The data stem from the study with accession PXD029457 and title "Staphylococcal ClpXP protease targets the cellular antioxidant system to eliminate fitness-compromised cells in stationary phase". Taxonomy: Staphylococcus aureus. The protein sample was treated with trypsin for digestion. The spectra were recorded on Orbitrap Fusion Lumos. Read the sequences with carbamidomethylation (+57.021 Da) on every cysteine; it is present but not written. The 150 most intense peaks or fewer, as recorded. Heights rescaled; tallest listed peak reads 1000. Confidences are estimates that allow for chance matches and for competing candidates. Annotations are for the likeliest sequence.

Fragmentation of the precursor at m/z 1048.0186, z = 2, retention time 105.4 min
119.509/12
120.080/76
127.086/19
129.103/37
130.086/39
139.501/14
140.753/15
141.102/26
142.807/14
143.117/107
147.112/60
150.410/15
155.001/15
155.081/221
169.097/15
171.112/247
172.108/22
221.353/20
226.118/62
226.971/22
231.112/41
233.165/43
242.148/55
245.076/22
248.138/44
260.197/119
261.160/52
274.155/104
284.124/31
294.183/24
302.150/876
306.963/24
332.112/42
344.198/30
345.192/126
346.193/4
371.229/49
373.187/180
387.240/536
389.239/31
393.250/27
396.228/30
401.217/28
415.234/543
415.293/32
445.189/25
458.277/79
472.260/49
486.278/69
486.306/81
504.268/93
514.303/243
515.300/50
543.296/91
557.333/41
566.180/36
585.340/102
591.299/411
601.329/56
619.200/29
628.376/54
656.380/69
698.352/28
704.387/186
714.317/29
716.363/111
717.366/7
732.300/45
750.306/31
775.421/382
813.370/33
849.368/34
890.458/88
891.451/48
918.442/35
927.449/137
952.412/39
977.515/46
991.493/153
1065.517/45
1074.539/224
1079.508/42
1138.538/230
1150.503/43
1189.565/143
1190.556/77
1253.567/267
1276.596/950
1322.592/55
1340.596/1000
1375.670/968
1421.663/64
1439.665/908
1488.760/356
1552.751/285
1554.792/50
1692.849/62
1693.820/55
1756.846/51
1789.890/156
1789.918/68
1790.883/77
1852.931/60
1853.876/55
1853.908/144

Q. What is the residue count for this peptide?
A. Length: 20 residues.

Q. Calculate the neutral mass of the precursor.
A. Take the m/z, subtract 1.00728, multiply what remains by 2, and you get 2094.023 Da.

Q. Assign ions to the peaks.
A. 120.08 [immonium F]; 127.09 [internal PG-CO]; 129.10 [y1-H2O]; 130.09 [y1-NH3]; 141.10 [internal AP-CO]; 143.12 [a2]; 147.11 [y1]; 155.08 [internal PG]; 169.10 [internal AP]; 171.11 [b2]; 226.12 [internal APG]; 233.17 [internal FI-CO]; 242.15 [b3]; 245.08 [internal DE]; 260.20 [y2]; 261.16 [internal FI]; 302.15 [internal PGF]; 332.11 [internal SDE]; 371.23 [y3-H2O]; 373.19 [internal APGF]; 389.24 [y3]; 396.23 [b5]; 415.23 [internal PGFI]; 504.27 [y4]; 514.30 [internal PGFIV]; 515.30 [a6]; 543.30 [b6]; 591.30 [y5]; 656.38 [b7]; 704.39 [y6]; 775.42 [y7]; 890.46 [y8]; 918.44 [y17-H2O++]; 927.45 [y17++]; 991.49 [y9]; 1074.54 [y10-CH4SO]; 1138.54 [y10]; 1189.57 [y11-CH4SO]; 1253.57 [y11]; 1276.60 [y12-CH4SO]; 1322.59 [y12-H2O]; 1340.60 [y12]; 1375.67 [y13-CH4SO]; 1421.66 [y13-H2O]; 1439.67 [y13]; 1552.75 [y14]; 1692.85 [y16-CH4SO]; 1756.85 [y16]; 1789.89 [y17-CH4SO]; 1790.88 [y17-CH4SO iso1]; 1853.88 [y17]

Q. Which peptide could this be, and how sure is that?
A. AVAPGFIVSDM[Oxidation]TDALSDELK
P(correct): 99%
Other contenders: none close